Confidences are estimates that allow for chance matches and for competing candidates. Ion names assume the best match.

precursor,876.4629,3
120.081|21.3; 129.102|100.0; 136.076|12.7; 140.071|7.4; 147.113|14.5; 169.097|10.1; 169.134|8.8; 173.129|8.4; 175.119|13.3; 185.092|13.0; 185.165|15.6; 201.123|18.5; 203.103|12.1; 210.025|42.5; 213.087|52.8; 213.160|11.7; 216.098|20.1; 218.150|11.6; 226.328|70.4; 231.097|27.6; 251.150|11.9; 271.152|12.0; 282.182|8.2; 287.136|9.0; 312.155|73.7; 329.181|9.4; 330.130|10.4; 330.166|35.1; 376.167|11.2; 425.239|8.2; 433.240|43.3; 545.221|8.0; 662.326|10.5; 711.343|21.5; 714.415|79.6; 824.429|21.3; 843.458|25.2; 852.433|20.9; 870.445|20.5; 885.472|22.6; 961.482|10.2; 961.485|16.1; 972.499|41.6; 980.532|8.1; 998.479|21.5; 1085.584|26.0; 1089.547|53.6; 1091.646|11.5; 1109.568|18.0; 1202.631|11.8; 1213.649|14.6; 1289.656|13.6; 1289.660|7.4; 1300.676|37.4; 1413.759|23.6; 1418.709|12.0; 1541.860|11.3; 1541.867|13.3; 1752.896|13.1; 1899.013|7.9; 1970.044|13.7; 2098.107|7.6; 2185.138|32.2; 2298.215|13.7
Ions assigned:
129.102,y1-H2O
147.113,y1
169.097,int(PA)
185.165,int(VL-CO)
201.123,y2-NH3
203.103,a2
213.087,b2-H2O
213.160,int(VL)
216.098,int(SQ)
218.150,y2
231.097,b2
282.182,int(PAI)
287.136,int(SQA)
312.155,b3-H2O
329.181,y3-NH3
330.130,int(AEE)
330.166,b3
425.239,b4-H2O
433.240,y4
714.415,y7
843.458,y8
972.499,y9
1085.584,y10
1213.649,y11
1300.676,y12
1413.759,y13
1541.860,y14
1899.013,y17
1970.044,y18
2098.107,y19
2185.138,y20
2298.215,y21
Suggested sequence: ETVLSQAEEVKLSQIEEPAISQAK
Est. probability: 0.99
Theoretical neutral mass: 2626.3701 Da; Mass error: -1.2 ppm; Intensity explained: 59%; Cleavages seen: 17 of 23; Measured neutral mass: 2626.367 Da; Order taken from the database: E1-T2, E8-V10, P18-I20, S21-Q22

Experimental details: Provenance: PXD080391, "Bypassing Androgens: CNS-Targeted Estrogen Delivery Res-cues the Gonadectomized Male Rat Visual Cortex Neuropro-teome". Source organism: Rattus norvegicus. The proteins underwent trypsin digestion. The mass spectrometer was Orbitrap Exploris 480.